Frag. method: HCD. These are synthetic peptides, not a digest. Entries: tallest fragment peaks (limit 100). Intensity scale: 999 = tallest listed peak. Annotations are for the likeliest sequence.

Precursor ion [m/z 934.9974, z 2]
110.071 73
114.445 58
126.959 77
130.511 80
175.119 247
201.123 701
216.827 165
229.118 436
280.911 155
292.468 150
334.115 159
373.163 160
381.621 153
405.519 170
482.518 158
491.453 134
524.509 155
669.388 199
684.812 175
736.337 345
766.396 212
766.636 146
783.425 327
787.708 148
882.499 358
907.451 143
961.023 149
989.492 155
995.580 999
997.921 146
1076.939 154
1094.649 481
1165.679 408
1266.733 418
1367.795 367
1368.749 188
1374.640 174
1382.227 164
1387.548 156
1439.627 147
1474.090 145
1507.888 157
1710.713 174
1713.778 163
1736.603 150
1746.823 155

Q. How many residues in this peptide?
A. Residues: 17.

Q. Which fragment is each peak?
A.
  175.119 y1 +R
  669.388 y5
  783.425 y6 +N
  882.499 y7 +V
  995.580 y8 +L
  1094.649 y9 +V
  1165.679 y10 +A
  1266.733 y11 +T
  1367.795 y12 +T
  229.118 b2 +DL
  766.396 y6-NH3
  201.123 a2
  110.071 imm(H)

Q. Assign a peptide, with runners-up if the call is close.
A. DLGSETTAVLVNHMLLR (confident, 99%)

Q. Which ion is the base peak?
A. The identity of the m/z 995.580 peak is y8: the last 8 residues (LVNHMLLR), charge 1+.

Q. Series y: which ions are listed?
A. y1, y5, y6, y7, y8, y9, y10, y11 and y12.